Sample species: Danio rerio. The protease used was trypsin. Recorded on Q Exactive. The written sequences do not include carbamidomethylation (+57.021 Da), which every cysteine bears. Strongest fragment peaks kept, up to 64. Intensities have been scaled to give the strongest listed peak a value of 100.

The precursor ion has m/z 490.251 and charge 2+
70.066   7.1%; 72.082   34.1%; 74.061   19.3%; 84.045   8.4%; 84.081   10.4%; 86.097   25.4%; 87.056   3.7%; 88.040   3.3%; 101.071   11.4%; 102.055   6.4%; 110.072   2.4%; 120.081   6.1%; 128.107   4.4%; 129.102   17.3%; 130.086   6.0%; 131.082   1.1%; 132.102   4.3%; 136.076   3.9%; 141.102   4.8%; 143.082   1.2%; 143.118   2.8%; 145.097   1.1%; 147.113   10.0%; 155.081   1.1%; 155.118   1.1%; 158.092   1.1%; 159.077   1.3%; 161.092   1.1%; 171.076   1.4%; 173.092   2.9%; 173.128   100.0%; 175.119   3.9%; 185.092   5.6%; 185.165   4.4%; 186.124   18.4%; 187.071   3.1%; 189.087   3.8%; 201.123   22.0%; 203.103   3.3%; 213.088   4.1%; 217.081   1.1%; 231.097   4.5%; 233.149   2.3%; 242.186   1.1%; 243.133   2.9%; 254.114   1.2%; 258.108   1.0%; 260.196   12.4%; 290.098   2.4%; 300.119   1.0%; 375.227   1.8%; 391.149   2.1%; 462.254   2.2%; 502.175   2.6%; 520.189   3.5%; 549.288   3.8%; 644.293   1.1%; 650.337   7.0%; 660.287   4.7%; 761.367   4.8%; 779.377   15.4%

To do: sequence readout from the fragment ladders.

The precursor appears at m/z 490.251 with charge 2+; its neutral mass is 978.487 Da.

For the y series, read from the C-terminus and start from water plus a proton (19.018):
y1 147.113: +128.095 = K
y2 260.196: +113.083 = L/I
y3 375.227: +115.031 = D
y4 462.254: +87.027 = S
y5 549.288: +87.034 = S
y6 650.337: +101.049 = T
y7 779.377: +129.040 = E
Step from the last y ion to MH+: 200.12 = possibly L/I + S, or T + V

These singly charged ions give only part of the sequence: {200.12}ETSSDLK. Read L as L or I.

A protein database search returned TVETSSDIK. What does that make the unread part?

200.12: TV, 200.116 by calculation
Its calculated mass is 978.487 Da, and the precursor gives 978.487.

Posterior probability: 0.99
Fragment matches:
* 147.113 = y1 +K
* 260.196 = y2 +I
* 375.227 = y3 +D
* 462.254 = y4 +S
* 549.288 = y5 +S
* 650.337 = y6 +T
* 779.377 = y7 +E
* 201.123 = b2 +TV
* 129.102 = y1-H2O
* 130.086 = y1-NH3
* 242.186 = y2-H2O
* 761.367 = y7-H2O
* 74.061 = a1
* 173.128 = a2
* 161.092 = internal-TS-CO
* 171.076 = internal-TS-H2O
* 189.087 = internal-TS
* 203.103 = internal-ET-CO
* 213.088 = internal-ET-H2O
* 231.097 = internal-ET
* 290.098 = internal-SSD
* 72.082 = imm. V
* 84.045 = imm. E-H2O
* 84.081 = imm. K-NH3
* 86.097 = imm. L/I
* 88.040 = imm. D
* 102.055 = imm. E